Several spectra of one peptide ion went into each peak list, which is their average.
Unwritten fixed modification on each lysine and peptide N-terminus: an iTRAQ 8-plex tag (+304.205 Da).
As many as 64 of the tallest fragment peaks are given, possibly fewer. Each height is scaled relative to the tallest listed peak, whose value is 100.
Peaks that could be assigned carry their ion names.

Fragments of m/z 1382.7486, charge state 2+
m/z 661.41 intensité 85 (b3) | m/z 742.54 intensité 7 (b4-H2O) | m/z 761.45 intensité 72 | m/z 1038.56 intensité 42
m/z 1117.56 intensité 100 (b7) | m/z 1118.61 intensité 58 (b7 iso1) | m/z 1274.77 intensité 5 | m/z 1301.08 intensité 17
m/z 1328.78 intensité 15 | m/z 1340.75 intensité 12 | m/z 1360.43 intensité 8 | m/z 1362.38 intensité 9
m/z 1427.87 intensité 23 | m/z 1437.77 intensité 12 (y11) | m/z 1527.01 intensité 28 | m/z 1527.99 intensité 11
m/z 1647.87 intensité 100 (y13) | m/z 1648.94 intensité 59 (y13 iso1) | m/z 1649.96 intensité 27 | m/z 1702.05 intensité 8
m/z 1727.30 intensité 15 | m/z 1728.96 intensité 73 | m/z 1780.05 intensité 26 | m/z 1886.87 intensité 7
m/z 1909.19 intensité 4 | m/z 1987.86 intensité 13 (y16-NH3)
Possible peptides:
* IENVPEMPLVVSDSAEAVEK (confidence 60%)

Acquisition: Sample: Arabidopsis thaliana. MS2 fragmentation method: CID. Expect fragment mass errors of up to 0.5 m/z.